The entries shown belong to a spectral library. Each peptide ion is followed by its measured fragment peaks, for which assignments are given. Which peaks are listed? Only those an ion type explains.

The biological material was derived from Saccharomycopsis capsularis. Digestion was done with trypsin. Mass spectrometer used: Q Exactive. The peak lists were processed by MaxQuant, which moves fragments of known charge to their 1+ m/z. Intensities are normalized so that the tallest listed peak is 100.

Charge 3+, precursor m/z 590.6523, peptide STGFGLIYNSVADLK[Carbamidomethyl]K
120.081 64 Imm-F
129.102 33 y1-H2O
130.086 20 y1-NH3
136.076 100 Imm-Y
143.118 13 internal GL-CO
147.113 22 y1
161.092 54 a2
169.097 13 internal SV-H2O
171.076 38 b2-H2O
171.112 13 internal GL
177.102 27 internal GF-CO
187.108 4 internal SV
189.087 46 b2
205.097 20 internal GF
228.098 34 b3-H2O
246.110 4 b3
262.118 44 internal GFG
278.113 9 internal YN
284.195 10 internal GLI
286.139 4 internal VAD
318.180 5 internal FGL
332.230 28 y2
375.201 16 internal GFGL
445.313 34 y3
547.798 7 y9++
560.338 12 y4
631.373 56 y5
689.386 7 y12++
730.443 9 y6
817.479 20 y7
914.478 7 y8-NH3
931.515 35 y8
1094.564 25 y9
Match confidence: 0.90